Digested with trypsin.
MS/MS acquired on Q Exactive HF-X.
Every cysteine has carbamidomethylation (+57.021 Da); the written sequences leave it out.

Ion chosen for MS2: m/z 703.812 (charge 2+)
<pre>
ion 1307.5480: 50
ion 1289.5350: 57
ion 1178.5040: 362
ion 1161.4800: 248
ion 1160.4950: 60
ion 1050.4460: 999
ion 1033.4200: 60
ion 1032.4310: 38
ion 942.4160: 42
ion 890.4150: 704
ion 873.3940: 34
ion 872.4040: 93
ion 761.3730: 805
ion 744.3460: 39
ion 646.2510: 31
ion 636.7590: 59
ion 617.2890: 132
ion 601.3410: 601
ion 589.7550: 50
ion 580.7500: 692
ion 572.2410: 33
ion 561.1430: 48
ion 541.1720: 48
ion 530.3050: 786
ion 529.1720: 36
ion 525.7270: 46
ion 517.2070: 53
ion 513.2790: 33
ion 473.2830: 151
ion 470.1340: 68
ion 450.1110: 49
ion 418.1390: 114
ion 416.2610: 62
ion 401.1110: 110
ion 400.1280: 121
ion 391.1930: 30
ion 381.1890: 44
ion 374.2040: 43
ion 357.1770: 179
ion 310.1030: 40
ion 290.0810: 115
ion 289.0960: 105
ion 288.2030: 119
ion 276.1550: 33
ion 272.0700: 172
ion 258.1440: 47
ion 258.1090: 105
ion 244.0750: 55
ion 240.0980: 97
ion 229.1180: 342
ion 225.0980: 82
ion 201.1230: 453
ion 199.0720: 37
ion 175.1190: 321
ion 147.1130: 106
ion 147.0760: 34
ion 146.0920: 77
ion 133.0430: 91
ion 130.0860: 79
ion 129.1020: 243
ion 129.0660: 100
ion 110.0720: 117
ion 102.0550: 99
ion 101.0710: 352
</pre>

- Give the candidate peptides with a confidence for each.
  VEQCECAGGQIR (very high)

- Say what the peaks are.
  y1+ (175.1190) | y2+ (288.2030) | y3+ (416.2610) | y4+ (473.2830) | y5+ (530.3050) | y6+ (601.3410) | y7+ (761.3730) | y7++ (381.1890) | y8+ (890.4150) | y9+ (1050.4460) | y9++ (525.7270) | y10+ (1178.5040) | y10++ (589.7550) | y11+ (1307.5480) | b2+ (229.1180) | b3+ (357.1770) | b4+ (517.2070) | b5+ (646.2510) | y5-NH3+ (513.2790) | y7-NH3+ (744.3460) | y8-H2O+ (872.4040) | y8-NH3+ (873.3940) | y9-H2O+ (1032.4310) | y9-NH3+ (1033.4200) | y10-H2O+ (1160.4950) | y10-NH3+ (1161.4800) | y10-H2O++ (580.7500) | y11-H2O+ (1289.5350) | a2+ (201.1230) | internal AG (129.0660) | internal EQ-H2O (240.0980) | internal EQ (258.1090) | internal CE-H2O (272.0700) | internal QC (289.0960) | internal CE (290.0810) | internal EQC-H2O (400.1280) | internal EQC (418.1390) | internal CEC (450.1110) | imm(Q) (101.0710) | imm(E) (102.0550) | imm(C(cam)) (133.0430)

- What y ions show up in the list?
  y1, y2, y3, y4, y5, y6, y7, y8, y9, y10 and y11.